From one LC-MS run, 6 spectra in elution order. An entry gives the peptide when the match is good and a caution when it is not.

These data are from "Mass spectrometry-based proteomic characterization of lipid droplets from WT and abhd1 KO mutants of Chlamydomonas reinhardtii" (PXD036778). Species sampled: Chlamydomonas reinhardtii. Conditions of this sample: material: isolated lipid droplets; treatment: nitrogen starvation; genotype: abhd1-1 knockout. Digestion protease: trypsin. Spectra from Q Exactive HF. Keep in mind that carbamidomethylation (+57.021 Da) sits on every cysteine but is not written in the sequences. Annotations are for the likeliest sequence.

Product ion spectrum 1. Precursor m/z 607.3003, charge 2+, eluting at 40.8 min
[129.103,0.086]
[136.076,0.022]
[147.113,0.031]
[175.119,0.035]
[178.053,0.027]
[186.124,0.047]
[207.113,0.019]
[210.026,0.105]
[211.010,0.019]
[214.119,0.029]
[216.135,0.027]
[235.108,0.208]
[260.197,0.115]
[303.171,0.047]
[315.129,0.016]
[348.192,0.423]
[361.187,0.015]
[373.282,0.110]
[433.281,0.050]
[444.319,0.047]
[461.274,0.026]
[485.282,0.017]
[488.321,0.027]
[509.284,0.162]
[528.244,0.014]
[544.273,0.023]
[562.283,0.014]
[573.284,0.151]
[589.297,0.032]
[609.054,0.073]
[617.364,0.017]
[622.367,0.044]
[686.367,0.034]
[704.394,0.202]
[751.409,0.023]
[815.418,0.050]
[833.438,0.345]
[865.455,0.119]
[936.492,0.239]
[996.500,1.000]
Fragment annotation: y1 +R (175.119), y5 (573.284), y6 +I (686.367), y7 +E (815.418), b2 +NV (214.119), b5 +ANE (528.244), y5-64 (509.284), y6-64 (622.367), y7-64 (751.409), y8-64 (865.455), y9-64 (936.492), a2 (186.124)
Shortlist:
  NVANEIPGM(ox)PR [55%]
Neutral mass: 1212.586 Da
Looks chimeric with: SKYESELSLR (2+, m/z 606.32): b2 (216.135), y4 (488.321), y5 (617.364), y6 (704.394), y7 (833.438), y8 (996.500)

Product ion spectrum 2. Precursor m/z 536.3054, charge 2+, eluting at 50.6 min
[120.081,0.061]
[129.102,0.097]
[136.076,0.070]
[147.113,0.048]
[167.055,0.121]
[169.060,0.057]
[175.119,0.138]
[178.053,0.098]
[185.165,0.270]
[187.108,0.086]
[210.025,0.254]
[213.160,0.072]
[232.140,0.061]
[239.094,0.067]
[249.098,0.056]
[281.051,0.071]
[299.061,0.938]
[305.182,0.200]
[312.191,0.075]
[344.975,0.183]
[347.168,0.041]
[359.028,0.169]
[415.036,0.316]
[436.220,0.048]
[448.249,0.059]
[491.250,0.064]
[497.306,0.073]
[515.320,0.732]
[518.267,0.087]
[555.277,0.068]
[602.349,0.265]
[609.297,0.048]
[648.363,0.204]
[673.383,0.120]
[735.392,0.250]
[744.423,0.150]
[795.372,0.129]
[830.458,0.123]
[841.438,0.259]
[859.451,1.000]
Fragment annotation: none
Shortlist: not identified
Neutral mass: 1070.596 Da

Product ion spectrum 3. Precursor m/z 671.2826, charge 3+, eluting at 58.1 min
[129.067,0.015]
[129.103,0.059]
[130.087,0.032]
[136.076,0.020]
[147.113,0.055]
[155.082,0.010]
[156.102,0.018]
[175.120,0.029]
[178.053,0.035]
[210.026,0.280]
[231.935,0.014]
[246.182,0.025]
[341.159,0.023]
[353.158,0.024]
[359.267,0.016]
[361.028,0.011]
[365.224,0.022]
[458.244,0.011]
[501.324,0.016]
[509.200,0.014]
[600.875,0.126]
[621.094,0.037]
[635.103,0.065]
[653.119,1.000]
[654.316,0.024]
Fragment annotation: none
Shortlist: unknown
Neutral mass: 2010.826 Da

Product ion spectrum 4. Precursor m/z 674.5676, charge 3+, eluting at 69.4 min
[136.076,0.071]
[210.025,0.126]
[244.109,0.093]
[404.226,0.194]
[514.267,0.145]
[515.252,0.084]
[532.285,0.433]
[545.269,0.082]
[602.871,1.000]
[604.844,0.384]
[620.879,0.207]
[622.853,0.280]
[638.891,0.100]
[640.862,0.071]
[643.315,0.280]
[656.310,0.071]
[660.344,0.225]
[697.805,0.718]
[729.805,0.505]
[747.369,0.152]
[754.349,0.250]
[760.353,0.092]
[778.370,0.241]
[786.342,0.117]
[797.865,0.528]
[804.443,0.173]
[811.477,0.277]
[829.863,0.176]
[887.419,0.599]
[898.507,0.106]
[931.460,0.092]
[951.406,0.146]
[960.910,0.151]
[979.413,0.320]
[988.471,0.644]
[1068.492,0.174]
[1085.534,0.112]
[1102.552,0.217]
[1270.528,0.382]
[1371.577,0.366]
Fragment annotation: none
Shortlist: none found
Neutral mass: 2020.681 Da

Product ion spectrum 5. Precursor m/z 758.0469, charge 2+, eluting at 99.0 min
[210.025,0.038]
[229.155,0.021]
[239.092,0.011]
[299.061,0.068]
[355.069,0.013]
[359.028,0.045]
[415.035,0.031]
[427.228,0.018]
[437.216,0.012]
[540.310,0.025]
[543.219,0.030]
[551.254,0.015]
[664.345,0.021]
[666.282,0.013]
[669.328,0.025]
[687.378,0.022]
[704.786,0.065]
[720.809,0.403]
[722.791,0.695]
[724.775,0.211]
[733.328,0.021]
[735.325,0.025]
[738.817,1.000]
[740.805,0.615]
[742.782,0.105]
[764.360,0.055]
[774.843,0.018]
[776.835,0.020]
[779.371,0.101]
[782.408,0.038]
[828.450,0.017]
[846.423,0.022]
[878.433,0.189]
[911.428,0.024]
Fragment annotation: none
Shortlist: no confident match
Neutral mass: 1514.079 Da

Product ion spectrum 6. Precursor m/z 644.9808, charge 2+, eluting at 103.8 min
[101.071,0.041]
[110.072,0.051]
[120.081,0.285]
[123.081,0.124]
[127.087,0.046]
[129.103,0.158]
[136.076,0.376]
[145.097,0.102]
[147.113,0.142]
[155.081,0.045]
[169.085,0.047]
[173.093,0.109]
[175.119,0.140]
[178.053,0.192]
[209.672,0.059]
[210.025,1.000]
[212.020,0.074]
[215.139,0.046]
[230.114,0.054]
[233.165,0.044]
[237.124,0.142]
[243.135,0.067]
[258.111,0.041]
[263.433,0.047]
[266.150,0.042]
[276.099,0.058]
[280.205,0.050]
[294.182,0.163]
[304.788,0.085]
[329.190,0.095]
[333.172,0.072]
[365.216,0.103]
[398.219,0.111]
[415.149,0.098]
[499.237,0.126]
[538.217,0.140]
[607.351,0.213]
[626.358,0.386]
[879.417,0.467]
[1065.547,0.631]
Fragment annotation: none
Shortlist: unassigned
Neutral mass: 1287.947 Da